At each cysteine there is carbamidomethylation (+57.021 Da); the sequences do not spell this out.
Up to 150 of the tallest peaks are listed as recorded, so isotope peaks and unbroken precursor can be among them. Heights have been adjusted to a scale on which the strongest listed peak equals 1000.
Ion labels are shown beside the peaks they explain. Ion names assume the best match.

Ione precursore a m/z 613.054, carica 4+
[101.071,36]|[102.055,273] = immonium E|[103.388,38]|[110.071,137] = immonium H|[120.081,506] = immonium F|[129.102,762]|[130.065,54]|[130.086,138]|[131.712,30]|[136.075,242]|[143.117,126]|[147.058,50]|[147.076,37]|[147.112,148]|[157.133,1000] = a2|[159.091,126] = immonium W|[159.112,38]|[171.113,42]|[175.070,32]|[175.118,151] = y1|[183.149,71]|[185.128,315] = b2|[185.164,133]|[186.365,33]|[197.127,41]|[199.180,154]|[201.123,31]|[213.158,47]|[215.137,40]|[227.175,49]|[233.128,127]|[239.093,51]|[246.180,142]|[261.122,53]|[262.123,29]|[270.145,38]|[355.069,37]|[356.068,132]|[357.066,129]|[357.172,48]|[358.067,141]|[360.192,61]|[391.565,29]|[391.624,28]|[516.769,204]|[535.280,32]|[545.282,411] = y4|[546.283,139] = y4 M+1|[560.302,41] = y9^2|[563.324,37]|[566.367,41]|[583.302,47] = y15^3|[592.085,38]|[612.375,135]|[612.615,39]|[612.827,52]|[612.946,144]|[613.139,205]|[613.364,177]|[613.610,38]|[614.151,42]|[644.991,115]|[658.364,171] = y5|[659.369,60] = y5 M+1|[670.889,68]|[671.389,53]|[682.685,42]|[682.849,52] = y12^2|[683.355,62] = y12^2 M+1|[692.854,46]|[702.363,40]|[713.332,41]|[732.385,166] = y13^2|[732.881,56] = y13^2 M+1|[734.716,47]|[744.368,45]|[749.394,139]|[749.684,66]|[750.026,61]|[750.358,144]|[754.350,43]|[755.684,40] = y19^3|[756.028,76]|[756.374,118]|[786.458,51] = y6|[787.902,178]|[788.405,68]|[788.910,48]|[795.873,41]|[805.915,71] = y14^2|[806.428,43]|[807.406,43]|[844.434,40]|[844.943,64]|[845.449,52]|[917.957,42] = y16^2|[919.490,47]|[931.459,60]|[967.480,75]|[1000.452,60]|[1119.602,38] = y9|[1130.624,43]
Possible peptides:
  AIEDWSHFVSSAGEFKLPCLR (0.99)
Modifications: only the fixed ones | Molecular formula: C111H165N29O32S | Backbone bonds with an ion: 11 of 20 | Observed mass: 2448.187 Da

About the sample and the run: Sample from Homo sapiens. Sample conditions: material: ejaculated spermatozoa. Enzymatic digestion was performed using trypsin. Fragmentation technique: HCD.